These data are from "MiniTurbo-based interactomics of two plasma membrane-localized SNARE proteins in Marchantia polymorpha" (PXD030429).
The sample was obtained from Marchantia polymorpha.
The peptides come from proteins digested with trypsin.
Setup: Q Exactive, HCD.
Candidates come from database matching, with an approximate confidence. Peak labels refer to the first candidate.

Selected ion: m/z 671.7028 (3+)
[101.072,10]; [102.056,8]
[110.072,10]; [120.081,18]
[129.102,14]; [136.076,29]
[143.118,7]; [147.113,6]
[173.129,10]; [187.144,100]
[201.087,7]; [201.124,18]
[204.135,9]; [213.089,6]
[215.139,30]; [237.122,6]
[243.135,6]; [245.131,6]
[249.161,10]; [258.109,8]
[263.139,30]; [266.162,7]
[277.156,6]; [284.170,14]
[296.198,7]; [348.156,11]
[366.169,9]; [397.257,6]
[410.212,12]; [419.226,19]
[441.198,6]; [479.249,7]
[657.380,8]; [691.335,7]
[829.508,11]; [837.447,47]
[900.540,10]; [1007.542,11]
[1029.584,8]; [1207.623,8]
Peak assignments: 102.056 (immonium E); 110.072 (immonium H); 129.102 (y1-H2O); 136.076 (immonium Y); 147.113 (y1); 187.144 (a2); 201.087 (internal AE); 213.089 (internal PD); 215.139 (b2); 249.161 (internal YL-CO); 258.109 (internal AEG); 266.162 (y2-H2O); 277.156 (internal YL); 284.170 (y2); 348.156 (internal TTY-H2O); 366.169 (internal TTY); 397.257 (y3); 419.226 (y7(2+)); 441.198 (internal PDID); 479.249 (internal ITTY); 837.447 (y7); 1007.542 (y9); 1207.623 (y11)
Peptide matches: {"TITTYLIAEGIPDIDIHK": 0.90}
Mods: none; Monoisotopic mass: 2012.0830 Da; Precursor mass error: +1.8 ppm; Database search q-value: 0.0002; Observed mass: 2012.087 Da; Order not shown by the fragments: T1-I2, T3-I7, A8-E9, G10-I11, P12-D15